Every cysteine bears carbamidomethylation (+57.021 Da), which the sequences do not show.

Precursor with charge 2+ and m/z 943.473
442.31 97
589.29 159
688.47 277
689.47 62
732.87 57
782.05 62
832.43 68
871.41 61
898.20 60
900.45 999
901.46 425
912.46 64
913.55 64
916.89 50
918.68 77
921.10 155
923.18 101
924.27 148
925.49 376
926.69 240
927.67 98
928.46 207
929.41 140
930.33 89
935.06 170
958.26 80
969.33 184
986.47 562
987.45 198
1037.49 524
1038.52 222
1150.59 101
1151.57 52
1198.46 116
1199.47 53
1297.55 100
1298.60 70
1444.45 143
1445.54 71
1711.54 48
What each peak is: 442.31 [y4], 589.29 [y5 +F], 688.47 [y6 +V], 900.45 [y8 +PD], 1037.49 [y9 +H], 1150.59 [y10 +L], 732.87 [y13^2+ +ANQ], 782.05 [y14^2+ +V], 986.47 [b8], 1198.46 [b10 +PD], 1297.55 [b11 +V], 832.43 [b7-17], 969.33 [b8-17], 689.47 [y6 isotope], 901.46 [y8 isotope], 987.45 [b8 isotope], 1038.52 [y9 isotope], 1151.57 [y10 isotope], 1199.47 [b10 isotope], 1298.60 [b11 isotope]
Suggested sequence: YCVANQLHPDVFPAVR, probability 99%
Chemical formula: C85H128N24O23S; Theoretical neutral mass: 1884.9305 Da; Intensity explained: 64%; Bond coverage: 8 of 15; Organism: Saccharomyces cerevisiae; Observed mass: 1884.931 Da; Order not fixed by the main ion series: Y1-C2, A4-Q6, P9-D10, P13-R16

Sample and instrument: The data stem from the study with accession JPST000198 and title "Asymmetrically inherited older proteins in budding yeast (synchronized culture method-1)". The sample is from Saccharomyces cerevisiae. Sample details: material: daughter cells; treatment: alpha-factor synchronization; time: one cell cycle after G1 release; fraction: fraction 15. Protease: trypsin. The instrument was LTQ Orbitrap. Low-resolution MS/MS; allow 0.5 m/z on fragment masses.